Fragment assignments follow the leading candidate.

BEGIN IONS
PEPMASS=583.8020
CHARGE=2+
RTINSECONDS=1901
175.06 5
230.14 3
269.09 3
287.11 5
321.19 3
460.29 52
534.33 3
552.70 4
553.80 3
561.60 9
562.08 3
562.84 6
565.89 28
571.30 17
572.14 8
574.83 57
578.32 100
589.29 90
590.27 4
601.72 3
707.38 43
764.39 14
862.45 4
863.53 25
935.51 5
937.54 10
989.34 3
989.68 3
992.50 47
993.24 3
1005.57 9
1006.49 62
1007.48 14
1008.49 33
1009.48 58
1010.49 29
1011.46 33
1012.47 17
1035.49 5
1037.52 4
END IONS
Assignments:
- b3, 578.32
- y5, 589.29
- p-H2O++, 574.83
- y4, 460.29
- b7, 992.50
- b4, 707.38
- b6, 863.53
- y5-H2O, 571.30
- b5, 764.39
- y5-H2O isotope, 572.14
- y1, 175.06
- y2-NH3, 287.11
- y5 isotope, 590.27
Best hit: [TMTpro]-GTDEGVER (99%)
Molecular formula: C41[13C]7H80N12[15N]2O19
Theoretical neutral mass: 1165.5900 Da
Intensity explained: 57%
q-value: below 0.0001
Taxon: Streptomyces formicae
Residues the ladder does not order: G1-D3

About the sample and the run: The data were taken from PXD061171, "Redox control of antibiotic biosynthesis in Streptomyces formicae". Sample: Streptomyces formicae. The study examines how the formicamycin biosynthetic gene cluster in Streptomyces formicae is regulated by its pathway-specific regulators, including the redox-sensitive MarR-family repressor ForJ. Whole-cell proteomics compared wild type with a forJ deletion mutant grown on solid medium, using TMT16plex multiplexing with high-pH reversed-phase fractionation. Experimental condition: material: whole-cell biomass; medium: SFM agar; time: 5 days growth. Proteins were cut into peptides with trypsin. Instrument = Orbitrap Eclipse; fragmentation = CID. Fragments were measured at unit resolution, so match them within 0.5 m/z.